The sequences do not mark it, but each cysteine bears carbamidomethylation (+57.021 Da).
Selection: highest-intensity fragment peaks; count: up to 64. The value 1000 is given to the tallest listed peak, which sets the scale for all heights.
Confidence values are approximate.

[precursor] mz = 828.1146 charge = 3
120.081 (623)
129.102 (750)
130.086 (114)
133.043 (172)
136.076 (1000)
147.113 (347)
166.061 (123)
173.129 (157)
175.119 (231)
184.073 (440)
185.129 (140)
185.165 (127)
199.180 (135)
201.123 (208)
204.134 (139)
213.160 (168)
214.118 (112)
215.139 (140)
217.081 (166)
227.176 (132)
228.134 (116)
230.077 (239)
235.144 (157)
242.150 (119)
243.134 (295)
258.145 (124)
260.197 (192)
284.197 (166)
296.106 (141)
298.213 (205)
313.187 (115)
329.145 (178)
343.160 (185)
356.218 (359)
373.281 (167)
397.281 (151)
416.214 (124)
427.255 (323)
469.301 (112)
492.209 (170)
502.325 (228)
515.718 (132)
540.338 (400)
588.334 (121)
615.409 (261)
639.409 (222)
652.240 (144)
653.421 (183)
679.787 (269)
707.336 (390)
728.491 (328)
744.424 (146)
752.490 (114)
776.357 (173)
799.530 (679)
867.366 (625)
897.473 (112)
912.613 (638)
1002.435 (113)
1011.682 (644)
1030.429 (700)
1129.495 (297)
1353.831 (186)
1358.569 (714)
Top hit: KSEASGFCYVNDIVLAILELLK (prob. 0.99)
Mods: only the fixed ones | Formula: C113H184N26O34S | Intensity explained: 78% | Cleavages seen: 15 of 21 | Measured neutral mass: 2481.322 Da | Order not fixed by the main ion series: K1-A4, S5-F7, N11-D12
Fragment matches: 147.113 = y(1), 260.197 = y(2), 373.281 = y(3), 502.325 = y(4), 615.409 = y(5), 728.491 = y(6), 799.530 = y(7), 912.613 = y(8), 1011.682 = y(9), 1353.831 = y(12), 416.214 = b(4), 707.336 = b(7), 867.366 = b(8), 1030.429 = b(9), 515.718 = b(9)^2, 1129.495 = b(10), 1358.569 = b(12), 679.787 = b(12)^2, 129.102 = y(1)-H2O, 130.086 = y(1)-NH3, 1002.435 = a(9), 185.129 = internal LA, 185.165 = internal IV-CO, 199.180 = internal IL-CO, 213.160 = internal IV, 214.118 = internal VN, 215.139 = internal LE-CO, 217.081 = internal SE, 227.176 = internal IL, 230.077 = internal ND, 243.134 = internal LE, 284.197 = internal VLA, 298.213 = internal LAI, 329.145 = internal VND, 343.160 = internal NDI, 356.218 = internal ILE, 397.281 = internal IVLA, 427.255 = internal AILE, 469.301 = internal ILEL, 492.209 = internal YVND, 120.081 = Imm-F, 133.043 = Imm-C(cam), 136.076 = Imm-Y

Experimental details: This one is from Homo sapiens. Experimental condition: clinical group: histologically normal; time: adult; material: natural killer cells; extract: basic reversed-phase peptide fractionation; method: basic reversed-phase fractionation, LTQ Orbitrap Elite; fraction: 19. Proteins were subjected to digestion with trypsin. Fragmentation: HCD.